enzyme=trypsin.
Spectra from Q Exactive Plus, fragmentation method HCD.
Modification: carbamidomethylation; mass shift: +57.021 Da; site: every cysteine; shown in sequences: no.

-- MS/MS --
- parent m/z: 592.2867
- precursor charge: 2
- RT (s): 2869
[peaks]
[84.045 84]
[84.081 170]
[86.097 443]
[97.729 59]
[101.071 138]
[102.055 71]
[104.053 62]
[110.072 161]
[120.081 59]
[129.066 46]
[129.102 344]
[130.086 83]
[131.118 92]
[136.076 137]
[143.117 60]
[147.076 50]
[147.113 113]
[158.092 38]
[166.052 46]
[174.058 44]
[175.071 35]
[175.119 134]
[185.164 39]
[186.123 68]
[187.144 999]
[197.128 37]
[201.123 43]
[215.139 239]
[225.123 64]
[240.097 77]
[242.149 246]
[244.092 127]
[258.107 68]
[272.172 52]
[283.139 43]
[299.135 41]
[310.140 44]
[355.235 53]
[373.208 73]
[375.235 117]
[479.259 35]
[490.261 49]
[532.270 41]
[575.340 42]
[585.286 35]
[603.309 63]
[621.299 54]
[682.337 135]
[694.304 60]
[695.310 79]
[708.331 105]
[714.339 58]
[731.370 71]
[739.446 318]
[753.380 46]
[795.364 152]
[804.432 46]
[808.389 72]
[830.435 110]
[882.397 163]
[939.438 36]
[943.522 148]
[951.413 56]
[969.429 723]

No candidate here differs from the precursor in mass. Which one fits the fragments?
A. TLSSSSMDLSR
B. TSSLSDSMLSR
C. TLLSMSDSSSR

(A)
For the b and y ions, the match counts are 10 for A, 4 for B and 3 for C.

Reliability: high
Annotated peaks: 86.10 = immonium L/I; 104.05 = immonium M; 147.08 = internal SS-CO; 158.09 = y1-NH3; 175.07 = internal SS; 175.12 = y1; 187.14 = a2; 197.13 = b2-H2O; 201.12 = internal LS; 215.14 = b2; 375.24 = y3; 490.26 = y4; 621.30 = y5; 694.30 = b7; 708.33 = y6; 795.36 = y7; 882.40 = y8; 951.41 = y9-H2O; 969.43 = y9
Likely co-fragmented peptide: LQLVQAGQAEK, charge 2, m/z 592.84; its peaks: 147.11 = y1; 242.15 = b2; 355.24 = b3; 532.27 = y5; 603.31 = y6; 731.37 = y7; 830.44 = y8; 943.52 = y9